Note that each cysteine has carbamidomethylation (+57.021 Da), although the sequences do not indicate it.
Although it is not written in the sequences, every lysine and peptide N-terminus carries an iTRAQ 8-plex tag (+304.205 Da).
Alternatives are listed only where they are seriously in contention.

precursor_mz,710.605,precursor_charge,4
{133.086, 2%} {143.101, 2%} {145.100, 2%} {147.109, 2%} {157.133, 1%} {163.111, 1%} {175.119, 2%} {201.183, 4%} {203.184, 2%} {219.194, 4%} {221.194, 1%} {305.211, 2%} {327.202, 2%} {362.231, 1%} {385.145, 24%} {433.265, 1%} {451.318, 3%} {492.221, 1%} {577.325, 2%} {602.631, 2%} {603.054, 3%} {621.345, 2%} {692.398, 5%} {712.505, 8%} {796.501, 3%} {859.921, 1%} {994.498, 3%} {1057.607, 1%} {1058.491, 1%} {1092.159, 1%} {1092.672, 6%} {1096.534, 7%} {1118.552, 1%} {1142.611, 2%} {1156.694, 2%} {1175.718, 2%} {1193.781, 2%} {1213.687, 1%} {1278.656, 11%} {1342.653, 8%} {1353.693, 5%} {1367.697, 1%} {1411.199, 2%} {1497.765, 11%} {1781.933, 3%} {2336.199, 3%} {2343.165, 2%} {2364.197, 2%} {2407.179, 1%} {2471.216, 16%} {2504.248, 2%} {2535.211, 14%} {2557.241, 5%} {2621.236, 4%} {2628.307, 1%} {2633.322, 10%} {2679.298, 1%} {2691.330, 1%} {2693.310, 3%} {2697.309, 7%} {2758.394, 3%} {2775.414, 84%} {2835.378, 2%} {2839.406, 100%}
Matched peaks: 175.119 y1; 1058.491 y10; 1342.653 y13; 2407.179 y25; 362.231 b1; 433.265 b2; 577.325 b4; 1057.607 b9; 1497.765 b14; 1781.933 b17; 2364.197 b23; 994.498 y10-CH4SO; 1278.656 y13-CH4SO; 2343.165 y25-CH4SO; 2504.248 b25-CH4SO; 2336.199 a23; 2839.406 p; 305.211 cleaved tag
Possible sequences:
* GASGPAGVRGPNGDAGRP[Oxidation]GEP[Oxidation]GLM[Oxidation]GPR: 20%
* GASGPAGVRGPNGDAGRPGEP[Oxidation]GLM[Oxidation]GP[Oxidation]R: 5%
* GASGPAGVRGPNGDAGRP[Oxidation]GEPGLM[Oxidation]GP[Oxidation]R: 5%
The peaks do not settle the modification site.

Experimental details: Derived from Homo sapiens. Sample conditions: material: wound scraping; clinical group: neuropathic diabetic foot ulcer. Proteins were proteolysed with trypsin. Data were collected on Q Exactive. Processing: isotope clusters collapsed and converted to charge 1; other peaks left as measured.